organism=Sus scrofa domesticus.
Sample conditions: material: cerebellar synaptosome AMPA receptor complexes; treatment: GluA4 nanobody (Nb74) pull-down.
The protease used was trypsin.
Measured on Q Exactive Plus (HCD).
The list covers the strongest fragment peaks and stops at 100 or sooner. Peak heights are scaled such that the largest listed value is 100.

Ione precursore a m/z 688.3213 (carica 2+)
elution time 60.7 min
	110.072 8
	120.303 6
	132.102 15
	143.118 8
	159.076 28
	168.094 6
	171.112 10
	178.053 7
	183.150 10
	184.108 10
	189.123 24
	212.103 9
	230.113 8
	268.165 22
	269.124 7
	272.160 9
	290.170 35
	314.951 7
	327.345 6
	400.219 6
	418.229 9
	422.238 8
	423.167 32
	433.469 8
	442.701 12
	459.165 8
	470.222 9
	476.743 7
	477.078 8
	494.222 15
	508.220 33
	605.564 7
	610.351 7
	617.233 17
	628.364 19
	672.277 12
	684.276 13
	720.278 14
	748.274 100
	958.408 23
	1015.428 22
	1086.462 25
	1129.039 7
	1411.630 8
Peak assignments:
b7	748.27
y3	290.17
b10^2	508.22
b8^2	423.17
TG internal	159.08
b11	1086.46
y2	189.12
b9	958.41
b10	1015.43
PLG internal	268.17
y7	628.36
b6	617.23
y1	132.10
a7	720.28
b7-CH4SO	684.28
y2-H2O	171.11
y3-H2O	272.16
y5	418.23
GAT-H2O internal	212.10
GAT internal	230.11
b4	459.17
Imm-H	110.07
y7-H2O	610.35
y5-H2O	400.22
Leading candidate: M(ox)SHSTGMPLGATGL
How sure: 0.95
Close rivals: none found
Formula: C56H94N16O20S2; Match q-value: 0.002; Specificity: one end was not made by the enzyme